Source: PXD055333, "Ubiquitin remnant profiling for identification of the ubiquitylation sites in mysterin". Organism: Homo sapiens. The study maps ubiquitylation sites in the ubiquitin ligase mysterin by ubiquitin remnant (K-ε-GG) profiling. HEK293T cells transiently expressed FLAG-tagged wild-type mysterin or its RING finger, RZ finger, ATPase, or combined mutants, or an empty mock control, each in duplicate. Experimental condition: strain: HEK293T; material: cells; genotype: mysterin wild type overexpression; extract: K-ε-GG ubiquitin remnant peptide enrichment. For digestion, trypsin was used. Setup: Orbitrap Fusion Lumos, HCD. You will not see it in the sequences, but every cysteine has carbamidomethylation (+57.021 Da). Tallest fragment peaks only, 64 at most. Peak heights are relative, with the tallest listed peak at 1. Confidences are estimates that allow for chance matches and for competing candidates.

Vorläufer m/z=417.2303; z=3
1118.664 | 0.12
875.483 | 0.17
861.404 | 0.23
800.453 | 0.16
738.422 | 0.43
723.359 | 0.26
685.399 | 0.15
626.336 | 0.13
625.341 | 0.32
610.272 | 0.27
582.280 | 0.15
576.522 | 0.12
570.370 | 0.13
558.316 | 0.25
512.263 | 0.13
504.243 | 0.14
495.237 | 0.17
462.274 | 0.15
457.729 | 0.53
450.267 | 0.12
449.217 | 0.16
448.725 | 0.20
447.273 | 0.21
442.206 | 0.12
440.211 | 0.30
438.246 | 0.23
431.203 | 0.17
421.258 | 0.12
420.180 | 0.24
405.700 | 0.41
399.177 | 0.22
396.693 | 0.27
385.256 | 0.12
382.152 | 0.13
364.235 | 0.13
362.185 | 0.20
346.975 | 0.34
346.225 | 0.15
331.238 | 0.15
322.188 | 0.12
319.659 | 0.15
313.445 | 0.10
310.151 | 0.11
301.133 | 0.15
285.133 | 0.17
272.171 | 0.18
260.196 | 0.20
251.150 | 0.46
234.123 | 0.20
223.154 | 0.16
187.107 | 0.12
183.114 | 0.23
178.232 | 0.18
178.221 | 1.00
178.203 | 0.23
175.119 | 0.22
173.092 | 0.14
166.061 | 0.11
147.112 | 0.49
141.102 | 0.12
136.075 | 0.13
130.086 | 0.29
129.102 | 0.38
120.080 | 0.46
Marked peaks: [(147.112, "y_1"), (120.080, "immonium F"), (738.422, "y_6"), (129.102, "y_1-H2O"), (625.341, "b_5"), (130.086, "y_1-NH3"), (438.246, "y_7++"), (399.177, "internal NFH"), (260.196, "y_2"), (495.237, "b_4-NH3"), (875.483, "y_7"), (331.238, "y_3"), (462.274, "y_4"), (512.263, "b_4"), (136.075, "immonium Y")]
Peptide: LNFHLYMALK
Estimated confidence: 99%
Chemical formula: C60H92N14O13S; Theoretical neutral mass: 1248.6689 Da; Error: +0.1 ppm; Explained intensity: 28%; Bonds covered: 7 of 9; Protein's organism: Homo sapiens; Neutral mass: 1248.669 Da; Stretches of unproven order: L1-F3